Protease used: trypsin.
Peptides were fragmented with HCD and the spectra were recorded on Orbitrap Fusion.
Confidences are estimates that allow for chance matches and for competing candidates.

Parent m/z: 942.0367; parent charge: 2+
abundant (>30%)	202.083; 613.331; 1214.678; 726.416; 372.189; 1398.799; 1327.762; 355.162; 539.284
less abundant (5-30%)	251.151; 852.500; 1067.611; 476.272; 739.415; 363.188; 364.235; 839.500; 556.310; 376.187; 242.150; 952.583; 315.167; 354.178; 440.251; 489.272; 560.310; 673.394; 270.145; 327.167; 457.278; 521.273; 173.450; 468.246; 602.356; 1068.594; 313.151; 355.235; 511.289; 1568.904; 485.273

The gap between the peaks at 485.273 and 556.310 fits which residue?
Spacing 71.037 -> alanine (A), residue mass 71.037.

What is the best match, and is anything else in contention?
* SNLGLAIFDIILHLTDK (prob. 0.85)
* SNLGLAIFDIILHLSEK (prob. 0.15)

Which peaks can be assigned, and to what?
b2: 202.08
int GLA: 242.15
int LH: 251.15
b3: 315.17
b4-H2O: 354.18
b4-NH3: 355.16
int LGLA: 355.24
y3: 363.19
int ILH: 364.24
b4: 372.19
int IFD: 376.19
a5: 457.28
b5-NH3: 468.25
y4: 476.27
b5: 485.27
int IFDI: 489.27
b6-NH3: 539.28
b6: 556.31
y5: 613.33
y6: 726.42
y7: 839.50
y8: 952.58
y9: 1067.61
y10: 1214.68
y11: 1327.76
y12: 1398.80
y14: 1568.90

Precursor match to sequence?
Referenced to the computed m/z of 942.0355, the error is +1.3 ppm.

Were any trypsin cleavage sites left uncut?
No.

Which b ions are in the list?
b2, b3, b4, b5 and b6.